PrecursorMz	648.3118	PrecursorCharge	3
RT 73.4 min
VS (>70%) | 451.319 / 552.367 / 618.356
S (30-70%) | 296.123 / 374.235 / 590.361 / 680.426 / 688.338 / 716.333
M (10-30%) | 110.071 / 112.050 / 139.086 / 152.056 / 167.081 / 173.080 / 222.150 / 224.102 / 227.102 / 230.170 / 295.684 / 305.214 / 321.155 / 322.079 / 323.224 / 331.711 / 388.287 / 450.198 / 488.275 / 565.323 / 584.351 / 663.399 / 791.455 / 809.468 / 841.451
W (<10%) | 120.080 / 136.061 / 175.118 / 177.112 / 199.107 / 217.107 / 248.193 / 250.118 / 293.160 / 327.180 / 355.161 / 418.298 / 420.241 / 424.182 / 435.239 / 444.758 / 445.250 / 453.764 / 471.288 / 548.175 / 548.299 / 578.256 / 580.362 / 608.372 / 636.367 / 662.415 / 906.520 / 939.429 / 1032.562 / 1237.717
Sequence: (+304.21)-S(+79.97)PFPGS(+79.97)PEQTK(+304.21)
Estimated probability: 0.99
Chemical formula: C68[13C]14H131N15[15N]4O30P2 | Calculated mass: 1941.9136 Da | Precursor mass error: +0.0 ppm | Explained intensity: 53% | Cleavages seen: 6 of 10 | Source protein: tRNA (guanine-N(7)-)-methyltransferase non-catalytic subunit WDR4 (Wdr4, Q9EP82) | Location: 392-402 | Organism: Mus musculus | Measured neutral mass: 1941.914 Da
Fragment ions: 120.08 (Imm-F); 199.11 (int(PE-CO)); 227.10 (int(PE)); 305.21 (intact tag); 322.08 (int(PGS(+79.97))); 331.71 (y3-H2O++); 355.16 (int(PEQ)); 444.76 (y5-H2O++); 445.25 (y5-NH3++); 451.32 (y1); 453.76 (y5++); 471.29 (b2-H3PO4); 488.28 (y6-H3PO4++); 548.18 (int(PGS(+79.97)PE)); 552.37 (y2); 618.36 (b3-H3PO4); 662.42 (y3-H2O); 663.40 (y3-NH3); 680.43 (y3); 688.34 (a3); 716.33 (b3); 791.46 (y4-H2O); 809.47 (y4); 906.52 (y5); 939.43 (b6-H3PO4); 1032.56 (y7-H3PO4)

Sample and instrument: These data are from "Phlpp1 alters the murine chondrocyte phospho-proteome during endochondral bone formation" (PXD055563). Derived from Mus musculus. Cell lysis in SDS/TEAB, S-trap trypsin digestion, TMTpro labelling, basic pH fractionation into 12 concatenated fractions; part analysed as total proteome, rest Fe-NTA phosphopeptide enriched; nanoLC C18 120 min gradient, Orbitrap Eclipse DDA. Conditions of this sample: material: chondrocytes; extract: phosphopeptide enriched (Fe-NTA); fraction: 01. Protein digestion was performed with trypsin.